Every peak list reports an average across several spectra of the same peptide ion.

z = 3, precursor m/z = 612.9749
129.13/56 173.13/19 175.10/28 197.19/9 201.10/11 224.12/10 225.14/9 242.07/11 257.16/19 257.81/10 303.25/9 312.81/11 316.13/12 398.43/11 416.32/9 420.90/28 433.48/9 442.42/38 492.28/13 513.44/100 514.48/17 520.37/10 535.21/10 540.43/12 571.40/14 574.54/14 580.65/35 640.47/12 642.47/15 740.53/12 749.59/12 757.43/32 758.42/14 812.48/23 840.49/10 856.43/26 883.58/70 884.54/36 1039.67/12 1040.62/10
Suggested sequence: KLEAEEGVAS(+79.97)TEPIKR
Match probability: 0.55
Competing matches: KLEAEEGVAST(+79.97)EPIKR [0.45]
Localization is not certain.
Peaks accounted for for the leading candidate:
129.13/56 [n/a] 173.13/19 [n/a] 175.10/28 [y1] 197.19/9 [n/a] 201.10/11 [n/a] 224.12/10 [n/a] 225.14/9 [n/a] 242.07/11 [n/a] 257.16/19 [y4^2] 257.81/10 [n/a] 303.25/9 [y2] 312.81/11 [n/a] 316.13/12 [n/a] 398.43/11 [y3-H2O] 416.32/9 [y3] 420.90/28 [n/a] 433.48/9 [n/a] 442.42/38 [b4] 492.28/13 [n/a] 513.44/100 [y4] 514.48/17 [y4 isotope] 520.37/10 [y10-H3PO4^2] 535.21/10 [n/a] 540.43/12 [n/a] 571.40/14 [b5] 574.54/14 [n/a] 580.65/35 [precursor-H3PO4^3] 640.47/12 [n/a] 642.47/15 [y5] 740.53/12 [n/a] 749.59/12 [y14-H3PO4^2] 757.43/32 [b7] 758.42/14 [b7 isotope] 812.48/23 [y7-H3PO4] 840.49/10 [n/a] 856.43/26 [b8] 883.58/70 [y8-H3PO4] 884.54/36 [y8-H3PO4 isotope] 1039.67/12 [y10-H3PO4] 1040.62/10 [n/a]

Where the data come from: Taxonomy: Zea mays. Frag. method: HCD. Fragment masses are of low resolution, good to about 0.5 m/z.